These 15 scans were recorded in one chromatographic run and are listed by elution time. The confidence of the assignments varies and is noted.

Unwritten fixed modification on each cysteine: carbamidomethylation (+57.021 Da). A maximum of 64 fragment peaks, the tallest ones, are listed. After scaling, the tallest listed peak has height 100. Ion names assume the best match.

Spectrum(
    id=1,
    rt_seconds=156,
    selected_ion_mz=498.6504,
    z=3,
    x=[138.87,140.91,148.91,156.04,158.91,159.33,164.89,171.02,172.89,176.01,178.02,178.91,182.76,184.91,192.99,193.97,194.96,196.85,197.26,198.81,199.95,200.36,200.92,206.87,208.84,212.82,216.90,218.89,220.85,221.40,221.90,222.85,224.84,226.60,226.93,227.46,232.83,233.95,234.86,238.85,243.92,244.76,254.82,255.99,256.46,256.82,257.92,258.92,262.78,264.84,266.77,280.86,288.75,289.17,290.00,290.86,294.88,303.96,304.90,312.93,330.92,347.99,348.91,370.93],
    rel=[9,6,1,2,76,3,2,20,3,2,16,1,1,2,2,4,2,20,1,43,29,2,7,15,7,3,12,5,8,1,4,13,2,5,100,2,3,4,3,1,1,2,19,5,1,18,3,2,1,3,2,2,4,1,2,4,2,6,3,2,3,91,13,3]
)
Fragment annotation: no assignments
Proposed peptide: none found

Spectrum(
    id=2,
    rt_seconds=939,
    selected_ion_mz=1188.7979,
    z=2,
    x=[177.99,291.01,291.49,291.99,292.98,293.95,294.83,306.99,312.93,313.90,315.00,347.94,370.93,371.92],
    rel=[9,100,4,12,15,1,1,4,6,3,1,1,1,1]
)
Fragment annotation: no assignments
Proposed peptide: unknown

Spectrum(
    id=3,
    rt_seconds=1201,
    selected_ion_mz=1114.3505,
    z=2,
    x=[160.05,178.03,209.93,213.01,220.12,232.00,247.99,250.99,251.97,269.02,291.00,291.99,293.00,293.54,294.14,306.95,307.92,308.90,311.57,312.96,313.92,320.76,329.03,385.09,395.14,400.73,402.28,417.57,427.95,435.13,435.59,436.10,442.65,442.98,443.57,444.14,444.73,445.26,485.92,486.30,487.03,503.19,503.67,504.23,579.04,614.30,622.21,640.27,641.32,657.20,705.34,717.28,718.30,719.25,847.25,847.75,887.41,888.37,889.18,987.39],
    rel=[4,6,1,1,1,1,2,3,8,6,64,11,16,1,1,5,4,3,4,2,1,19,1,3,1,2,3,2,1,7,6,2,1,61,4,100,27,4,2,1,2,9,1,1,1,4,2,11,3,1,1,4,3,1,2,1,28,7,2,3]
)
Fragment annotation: no assignments
Proposed peptide: no confident match

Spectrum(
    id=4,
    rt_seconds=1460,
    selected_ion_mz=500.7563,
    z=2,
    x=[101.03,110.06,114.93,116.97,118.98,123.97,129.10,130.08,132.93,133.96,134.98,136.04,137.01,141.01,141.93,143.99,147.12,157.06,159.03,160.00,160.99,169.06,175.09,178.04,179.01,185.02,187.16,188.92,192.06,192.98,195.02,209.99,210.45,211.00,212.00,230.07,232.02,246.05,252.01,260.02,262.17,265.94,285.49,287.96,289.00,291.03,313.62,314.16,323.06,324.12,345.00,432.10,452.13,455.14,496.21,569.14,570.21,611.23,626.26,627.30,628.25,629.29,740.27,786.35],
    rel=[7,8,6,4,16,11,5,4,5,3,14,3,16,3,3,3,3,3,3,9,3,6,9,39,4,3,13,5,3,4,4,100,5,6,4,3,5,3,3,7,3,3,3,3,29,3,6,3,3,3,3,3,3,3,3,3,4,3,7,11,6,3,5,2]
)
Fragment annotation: no assignments
Proposed peptide: not identified

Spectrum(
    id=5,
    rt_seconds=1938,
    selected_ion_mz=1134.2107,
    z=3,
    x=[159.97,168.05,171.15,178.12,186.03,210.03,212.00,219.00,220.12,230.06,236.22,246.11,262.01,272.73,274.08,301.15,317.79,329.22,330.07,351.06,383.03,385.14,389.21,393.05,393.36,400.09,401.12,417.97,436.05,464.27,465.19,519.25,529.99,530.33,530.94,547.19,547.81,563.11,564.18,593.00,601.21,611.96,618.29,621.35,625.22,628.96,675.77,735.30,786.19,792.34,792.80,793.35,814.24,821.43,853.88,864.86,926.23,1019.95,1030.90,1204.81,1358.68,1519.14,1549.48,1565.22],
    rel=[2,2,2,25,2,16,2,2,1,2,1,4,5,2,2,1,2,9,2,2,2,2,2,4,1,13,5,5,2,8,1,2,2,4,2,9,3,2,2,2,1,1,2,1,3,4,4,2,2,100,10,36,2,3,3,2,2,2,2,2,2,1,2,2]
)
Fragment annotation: no assignments
Proposed peptide: unidentified

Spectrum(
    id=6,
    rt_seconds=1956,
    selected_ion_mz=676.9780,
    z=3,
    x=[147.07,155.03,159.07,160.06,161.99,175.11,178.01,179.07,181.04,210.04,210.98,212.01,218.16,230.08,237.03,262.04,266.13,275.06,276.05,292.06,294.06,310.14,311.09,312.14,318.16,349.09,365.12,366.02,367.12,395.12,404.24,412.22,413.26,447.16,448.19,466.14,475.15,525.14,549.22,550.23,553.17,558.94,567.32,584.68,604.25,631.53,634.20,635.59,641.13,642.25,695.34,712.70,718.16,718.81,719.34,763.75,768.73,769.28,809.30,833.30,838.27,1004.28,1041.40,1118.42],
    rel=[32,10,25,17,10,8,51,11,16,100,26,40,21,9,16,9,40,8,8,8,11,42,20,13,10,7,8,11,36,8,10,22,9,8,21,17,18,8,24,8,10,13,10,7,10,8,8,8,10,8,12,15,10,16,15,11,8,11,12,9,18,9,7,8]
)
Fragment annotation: no assignments
Proposed peptide: no reliable match

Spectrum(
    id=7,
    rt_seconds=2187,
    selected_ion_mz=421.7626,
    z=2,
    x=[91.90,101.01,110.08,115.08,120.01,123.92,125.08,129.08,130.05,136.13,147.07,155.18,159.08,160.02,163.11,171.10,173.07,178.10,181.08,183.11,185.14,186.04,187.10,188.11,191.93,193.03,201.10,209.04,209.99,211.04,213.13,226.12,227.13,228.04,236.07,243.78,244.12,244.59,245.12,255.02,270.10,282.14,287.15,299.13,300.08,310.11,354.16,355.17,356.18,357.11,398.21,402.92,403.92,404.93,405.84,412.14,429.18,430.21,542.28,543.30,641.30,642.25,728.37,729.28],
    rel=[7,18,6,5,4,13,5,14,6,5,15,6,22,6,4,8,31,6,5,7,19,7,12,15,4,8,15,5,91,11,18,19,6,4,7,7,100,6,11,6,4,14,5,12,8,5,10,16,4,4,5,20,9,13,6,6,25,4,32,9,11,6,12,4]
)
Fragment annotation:
mz,ion
147.07,y1 +K
244.12,y2 +P
429.18,y4 +GQ
542.28,y5 +L
641.30,y6 +V
201.10,b2 +VT
129.08,y1-H2O
226.12,y2-H2O
354.16,y3-H2O
355.17,y3-NH3
183.11,b2-H2O
282.14,b3-H2O
173.07,a2
356.18,y3-NH3 isotope
430.21,y4 isotope
543.30,y5 isotope
642.25,y6 isotope
Proposed peptide: VTVLGQPK at M+1
P(correct): 0.85
Calculated monoisotopic mass: 840.5069 Da

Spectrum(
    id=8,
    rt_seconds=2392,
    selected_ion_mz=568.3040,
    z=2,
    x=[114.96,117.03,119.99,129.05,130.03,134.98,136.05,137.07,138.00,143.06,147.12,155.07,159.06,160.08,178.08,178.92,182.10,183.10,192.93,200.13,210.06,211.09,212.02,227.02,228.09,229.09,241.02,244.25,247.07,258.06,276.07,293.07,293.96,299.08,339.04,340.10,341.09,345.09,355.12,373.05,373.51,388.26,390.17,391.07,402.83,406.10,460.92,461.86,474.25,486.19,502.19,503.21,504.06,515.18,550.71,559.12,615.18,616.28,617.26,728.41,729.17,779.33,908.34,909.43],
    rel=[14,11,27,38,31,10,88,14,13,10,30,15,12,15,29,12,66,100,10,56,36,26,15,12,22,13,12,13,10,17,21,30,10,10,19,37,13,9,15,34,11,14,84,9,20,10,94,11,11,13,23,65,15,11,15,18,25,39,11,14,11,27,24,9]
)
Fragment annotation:
mz,ion
147.12,y1 +K
276.07,y2 +E
390.17,y3 +N
503.21,y4 +I
616.28,y5 +L
779.33,y6 +Y
908.34,y7 +E
228.09,b2 +QV
129.05,y1-H2O
258.06,y2-H2O
486.19,y4-NH3
210.06,b2-H2O
339.04,b3-H2O
340.10,b3-NH3
502.19,b4-H2O
615.18,b5-H2O
728.41,b6-H2O
200.13,a2
559.12,precursor-H2O^2+
136.05,Y immonium
391.07,y3 isotope
504.06,y4 isotope
617.26,y5 isotope
909.43,y7 isotope
Proposed peptide: QVEYLINEK
P(correct): 0.99
Calculated monoisotopic mass: 1134.5921 Da; Error: +1.2 ppm

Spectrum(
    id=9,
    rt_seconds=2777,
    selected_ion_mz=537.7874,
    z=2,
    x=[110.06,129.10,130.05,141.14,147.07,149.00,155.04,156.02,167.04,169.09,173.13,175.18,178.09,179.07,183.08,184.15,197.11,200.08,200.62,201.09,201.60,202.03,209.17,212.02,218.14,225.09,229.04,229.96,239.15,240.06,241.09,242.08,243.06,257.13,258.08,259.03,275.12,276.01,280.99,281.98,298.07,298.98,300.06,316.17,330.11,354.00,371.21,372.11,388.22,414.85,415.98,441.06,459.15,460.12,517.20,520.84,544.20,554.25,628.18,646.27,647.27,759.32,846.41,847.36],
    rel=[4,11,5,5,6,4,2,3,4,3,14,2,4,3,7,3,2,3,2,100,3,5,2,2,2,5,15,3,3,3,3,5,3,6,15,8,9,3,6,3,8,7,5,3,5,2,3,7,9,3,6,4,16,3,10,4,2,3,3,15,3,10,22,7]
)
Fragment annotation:
mz,ion
147.07,y1 +K
275.12,y2 +Q
388.22,y3 +I
517.20,y4 +E
646.27,y5 +E
759.32,y6 +L
846.41,y7 +S
229.04,b2 +DL
316.17,b3 +S
129.10,y1-H2O
257.13,y2-H2O
258.08,y2-NH3
628.18,y5-H2O
298.07,b3-H2O
201.09,a2
647.27,y5 isotope
847.36,y7 isotope
Proposed peptide: DLSLEEIQK
P(correct): 0.99
Calculated monoisotopic mass: 1073.5605 Da; Error: -0.2 ppm

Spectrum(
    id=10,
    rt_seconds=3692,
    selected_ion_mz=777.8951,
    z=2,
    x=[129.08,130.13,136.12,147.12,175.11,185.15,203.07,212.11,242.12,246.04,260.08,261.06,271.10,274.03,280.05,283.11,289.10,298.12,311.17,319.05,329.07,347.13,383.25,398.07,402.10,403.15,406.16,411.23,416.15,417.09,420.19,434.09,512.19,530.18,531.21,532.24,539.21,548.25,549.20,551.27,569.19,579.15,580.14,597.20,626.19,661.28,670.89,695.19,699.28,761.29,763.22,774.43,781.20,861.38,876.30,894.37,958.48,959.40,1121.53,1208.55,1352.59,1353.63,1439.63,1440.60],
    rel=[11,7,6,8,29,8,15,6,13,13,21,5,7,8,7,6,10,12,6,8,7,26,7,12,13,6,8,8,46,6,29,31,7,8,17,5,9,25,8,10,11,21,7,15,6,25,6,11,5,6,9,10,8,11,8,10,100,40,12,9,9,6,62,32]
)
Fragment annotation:
mz,ion
260.08,y2 +LK
548.25,y4 +KC
661.28,y5 +L
175.11,b2 +SS
894.37,b9
129.08,y1-H2O
242.12,y2-H2O
530.18,y4-H2O
531.21,y4-NH3
876.30,b9-H2O
147.12,y1 or a2
402.10,b5-H2O or y3-H2O
420.19,y3 or b5
136.12,Y immonium
532.24,y4-NH3 isotope
549.20,y4 isotope
Proposed peptide: SSGTSYPDVLKCLK
P(correct): 0.90
Calculated monoisotopic mass: 1553.7759 Da; Error: -0.2 ppm

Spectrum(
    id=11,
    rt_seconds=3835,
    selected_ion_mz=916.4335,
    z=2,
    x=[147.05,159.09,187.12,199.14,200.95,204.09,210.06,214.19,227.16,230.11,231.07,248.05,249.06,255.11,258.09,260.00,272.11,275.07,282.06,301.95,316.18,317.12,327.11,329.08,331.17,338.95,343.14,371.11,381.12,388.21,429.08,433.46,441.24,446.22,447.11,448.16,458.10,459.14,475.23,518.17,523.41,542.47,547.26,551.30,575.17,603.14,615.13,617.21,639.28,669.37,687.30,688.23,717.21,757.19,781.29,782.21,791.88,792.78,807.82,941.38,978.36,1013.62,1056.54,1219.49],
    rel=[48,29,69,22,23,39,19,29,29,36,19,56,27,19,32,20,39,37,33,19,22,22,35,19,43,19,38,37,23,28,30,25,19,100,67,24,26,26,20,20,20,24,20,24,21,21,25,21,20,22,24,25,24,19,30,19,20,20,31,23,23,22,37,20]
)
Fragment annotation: no assignments
Proposed peptide: unknown

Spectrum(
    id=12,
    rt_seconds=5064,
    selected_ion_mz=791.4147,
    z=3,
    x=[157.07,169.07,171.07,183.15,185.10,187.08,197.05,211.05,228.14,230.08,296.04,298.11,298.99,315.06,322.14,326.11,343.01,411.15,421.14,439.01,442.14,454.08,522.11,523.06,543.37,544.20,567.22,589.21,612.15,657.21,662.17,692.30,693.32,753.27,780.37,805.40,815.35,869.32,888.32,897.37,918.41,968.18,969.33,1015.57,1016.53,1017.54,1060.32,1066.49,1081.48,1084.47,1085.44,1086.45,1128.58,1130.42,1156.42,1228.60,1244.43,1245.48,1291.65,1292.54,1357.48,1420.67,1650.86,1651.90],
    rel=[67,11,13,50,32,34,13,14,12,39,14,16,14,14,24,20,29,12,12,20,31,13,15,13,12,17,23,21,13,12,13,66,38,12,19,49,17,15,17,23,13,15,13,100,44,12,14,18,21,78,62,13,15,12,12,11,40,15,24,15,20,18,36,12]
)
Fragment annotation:
mz,ion
322.14,y2 +FR
522.11,y4 +AE
692.30,y6 +GL
805.40,y7 +L
918.41,y8 +I
1015.57,y9 +P
1128.58,y10 +L
1291.65,y11 +Y
1420.67,y12 +E
1130.42,y20^2+
185.10,b2 +IA
815.35,b8
1081.48,b10 +HE
1244.43,b11 +Y
1357.48,b12 +L
869.32,b16^2+
157.07,a2 or y1-H2O
693.32,y6 isotope
1016.53,y9 isotope
1245.48,b11 isotope
1292.54,y11 isotope
Proposed peptide: IANDSSINHEYLPILGLAEFR
P(correct): 0.99
Calculated monoisotopic mass: 2371.2172 Da; Error: +2.1 ppm

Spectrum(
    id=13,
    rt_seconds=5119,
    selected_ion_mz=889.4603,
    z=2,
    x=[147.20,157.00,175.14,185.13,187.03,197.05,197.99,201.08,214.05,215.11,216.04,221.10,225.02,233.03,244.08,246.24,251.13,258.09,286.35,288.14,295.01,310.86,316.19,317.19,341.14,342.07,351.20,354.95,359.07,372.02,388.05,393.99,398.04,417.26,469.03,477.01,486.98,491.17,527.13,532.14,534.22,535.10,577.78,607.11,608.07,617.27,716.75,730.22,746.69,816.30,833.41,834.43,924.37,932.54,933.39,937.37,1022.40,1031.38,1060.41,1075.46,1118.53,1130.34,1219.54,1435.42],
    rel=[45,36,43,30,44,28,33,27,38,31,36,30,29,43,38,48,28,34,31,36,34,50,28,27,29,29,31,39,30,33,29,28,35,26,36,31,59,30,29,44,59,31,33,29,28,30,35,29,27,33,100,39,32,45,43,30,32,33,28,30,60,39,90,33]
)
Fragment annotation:
mz,ion
175.14,y1 +R
288.14,y2 +L
534.22,y4 +VF
833.41,y7 +LGE
932.54,y8 +V
1118.53,y9 +W
1219.54,y10 +T
214.05,b2 +VN
157.00,y1-H2O
197.05,b2-NH3
417.26,y7^2+ or y3-H2O
834.43,y7 isotope
Proposed peptide: VNESETWVLGEVFLR
P(correct): 0.99
Calculated monoisotopic mass: 1776.9046 Da; Error: +0.8 ppm

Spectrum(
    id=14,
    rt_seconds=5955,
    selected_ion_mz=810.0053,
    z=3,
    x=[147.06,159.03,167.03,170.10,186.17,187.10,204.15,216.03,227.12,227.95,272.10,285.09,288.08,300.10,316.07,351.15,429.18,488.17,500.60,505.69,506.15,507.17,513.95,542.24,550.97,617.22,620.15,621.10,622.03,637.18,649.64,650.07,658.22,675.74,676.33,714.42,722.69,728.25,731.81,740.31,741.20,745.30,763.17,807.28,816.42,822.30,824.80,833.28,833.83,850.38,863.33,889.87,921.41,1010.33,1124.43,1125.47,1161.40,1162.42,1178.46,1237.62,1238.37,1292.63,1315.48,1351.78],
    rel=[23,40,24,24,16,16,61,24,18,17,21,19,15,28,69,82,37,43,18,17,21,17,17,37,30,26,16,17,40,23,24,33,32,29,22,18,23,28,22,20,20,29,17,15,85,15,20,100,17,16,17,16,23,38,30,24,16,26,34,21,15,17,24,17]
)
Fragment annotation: no assignments
Proposed peptide: unknown

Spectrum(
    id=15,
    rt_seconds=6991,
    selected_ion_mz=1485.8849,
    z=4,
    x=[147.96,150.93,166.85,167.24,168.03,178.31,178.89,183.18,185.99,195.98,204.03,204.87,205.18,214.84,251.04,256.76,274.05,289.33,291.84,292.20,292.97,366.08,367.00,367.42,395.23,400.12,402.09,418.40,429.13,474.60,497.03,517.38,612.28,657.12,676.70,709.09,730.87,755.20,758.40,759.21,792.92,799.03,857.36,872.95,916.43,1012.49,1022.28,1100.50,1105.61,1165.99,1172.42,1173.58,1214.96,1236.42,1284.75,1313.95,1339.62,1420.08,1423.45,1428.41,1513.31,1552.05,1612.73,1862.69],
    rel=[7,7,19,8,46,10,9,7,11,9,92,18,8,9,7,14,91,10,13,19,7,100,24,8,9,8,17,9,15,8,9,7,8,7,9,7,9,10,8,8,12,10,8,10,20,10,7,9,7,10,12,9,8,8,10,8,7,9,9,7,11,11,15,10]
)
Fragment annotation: no assignments
Proposed peptide: none found

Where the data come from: The proteins had been digested by trypsin. Fragmentation method: HCD. Expect fragment mass errors of up to 0.5 m/z.